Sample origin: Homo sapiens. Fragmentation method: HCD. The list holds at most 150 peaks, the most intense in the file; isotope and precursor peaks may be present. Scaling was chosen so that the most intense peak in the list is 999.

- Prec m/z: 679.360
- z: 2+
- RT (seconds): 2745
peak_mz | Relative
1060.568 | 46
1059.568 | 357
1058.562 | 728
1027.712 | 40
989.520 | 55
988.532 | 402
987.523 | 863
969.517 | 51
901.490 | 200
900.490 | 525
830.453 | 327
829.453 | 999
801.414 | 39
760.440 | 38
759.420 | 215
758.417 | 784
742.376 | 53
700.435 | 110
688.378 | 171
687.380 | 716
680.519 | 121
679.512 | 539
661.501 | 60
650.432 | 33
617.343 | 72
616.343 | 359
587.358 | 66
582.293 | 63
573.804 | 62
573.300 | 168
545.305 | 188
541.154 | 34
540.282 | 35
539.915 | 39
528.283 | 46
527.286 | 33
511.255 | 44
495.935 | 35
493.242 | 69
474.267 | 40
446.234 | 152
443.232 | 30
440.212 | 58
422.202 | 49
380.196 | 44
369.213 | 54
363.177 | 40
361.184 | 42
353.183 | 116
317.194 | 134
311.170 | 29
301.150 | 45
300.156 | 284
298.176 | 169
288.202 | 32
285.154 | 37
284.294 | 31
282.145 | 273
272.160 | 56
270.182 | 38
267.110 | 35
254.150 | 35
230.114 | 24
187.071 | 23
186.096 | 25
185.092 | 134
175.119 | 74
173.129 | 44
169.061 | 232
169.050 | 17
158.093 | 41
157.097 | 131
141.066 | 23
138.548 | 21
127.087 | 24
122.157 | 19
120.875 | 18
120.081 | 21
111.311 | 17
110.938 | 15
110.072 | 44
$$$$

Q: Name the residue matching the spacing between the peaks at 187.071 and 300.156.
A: Here the gap is 113.085, a match for leucine or isoleucine (L/I) with its residue mass of 113.084.

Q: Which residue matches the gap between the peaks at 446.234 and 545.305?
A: The gap comes to 99.071. The residue that fits is valine (V), residue mass 99.068.

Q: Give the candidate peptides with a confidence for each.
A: [+42.0106]-SGIASAAAAAVEAAR (almost certain, 99%)

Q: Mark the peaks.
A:
158.093,y1-NH3
169.061,b2-H2O
175.119,y1
187.071,b2
230.114,int ASA
272.160,a3
282.145,b3-H2O
285.154,int AAAA
300.156,b3
301.150,int ASAA
317.194,y3
353.183,b4-H2O
440.212,b5-H2O
446.234,y4
511.255,b6-H2O
528.283,y5-NH3
545.305,y5
582.293,b7-H2O
616.343,y6
617.343,y6 iso1
687.380,y7
688.378,y7 iso1
742.376,b9
758.417,y8
759.420,y8 iso1
829.453,y9
830.453,y9 iso1
900.490,y10
901.490,y10 iso1
969.517,y11-H2O
987.523,y11
988.532,y11 iso1
1058.562,y12
1059.568,y12 iso1
1060.568,y12 iso2